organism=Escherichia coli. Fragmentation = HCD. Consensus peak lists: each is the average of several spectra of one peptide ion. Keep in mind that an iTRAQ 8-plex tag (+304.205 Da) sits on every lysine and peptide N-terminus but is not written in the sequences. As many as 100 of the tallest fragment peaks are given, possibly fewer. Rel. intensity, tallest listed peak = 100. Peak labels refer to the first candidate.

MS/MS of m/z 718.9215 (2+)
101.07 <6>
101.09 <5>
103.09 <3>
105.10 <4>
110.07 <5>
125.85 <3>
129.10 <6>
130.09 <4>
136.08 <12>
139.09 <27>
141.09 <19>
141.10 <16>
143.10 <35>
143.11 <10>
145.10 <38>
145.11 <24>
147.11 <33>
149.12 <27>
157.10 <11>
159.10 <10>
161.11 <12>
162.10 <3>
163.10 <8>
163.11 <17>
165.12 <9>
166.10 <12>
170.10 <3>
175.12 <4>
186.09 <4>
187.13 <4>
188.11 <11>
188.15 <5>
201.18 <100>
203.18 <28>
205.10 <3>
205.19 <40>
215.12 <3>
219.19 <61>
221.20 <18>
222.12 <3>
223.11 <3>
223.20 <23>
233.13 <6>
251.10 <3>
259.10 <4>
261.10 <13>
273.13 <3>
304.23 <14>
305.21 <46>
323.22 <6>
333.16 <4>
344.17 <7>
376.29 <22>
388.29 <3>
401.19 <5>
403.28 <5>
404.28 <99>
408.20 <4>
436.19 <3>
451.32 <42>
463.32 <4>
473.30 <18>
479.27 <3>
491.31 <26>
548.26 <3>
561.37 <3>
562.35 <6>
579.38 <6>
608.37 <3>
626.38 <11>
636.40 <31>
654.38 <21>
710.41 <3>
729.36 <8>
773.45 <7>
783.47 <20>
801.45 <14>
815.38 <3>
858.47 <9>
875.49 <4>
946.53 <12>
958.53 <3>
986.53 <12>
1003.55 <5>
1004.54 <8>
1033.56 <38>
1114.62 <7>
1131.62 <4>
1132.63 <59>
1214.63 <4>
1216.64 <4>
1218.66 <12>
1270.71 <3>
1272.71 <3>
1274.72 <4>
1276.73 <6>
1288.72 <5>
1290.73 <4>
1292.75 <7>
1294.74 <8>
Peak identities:
101.07 imm Q
136.08 imm Y
305.21 cleaved tag
333.16 FGQ internal
376.29 a1
404.28 b1
451.32 y1
463.32 a2
473.30 b2-H2O
491.31 b2
561.37 y2-H2O
562.35 y2-NH3
579.38 y2
626.38 a3
636.40 y3
654.38 b3
710.41 p-NH3++
773.45 a4
783.47 y4
801.45 b4
858.47 b5
946.53 y5
958.53 a6
986.53 b6
1033.56 y6
Peptide matches:
1) VSYFGQK (0.99)
Modified residues: only the fixed ones
Molecular formula: C53[13C]14H105N15[15N]2O17
Protein: Bifunctional aldehyde-alcohol dehydrogenase AdhE (adhE, P0A9Q7)
Location: 382-388
Residues the ladder does not order: none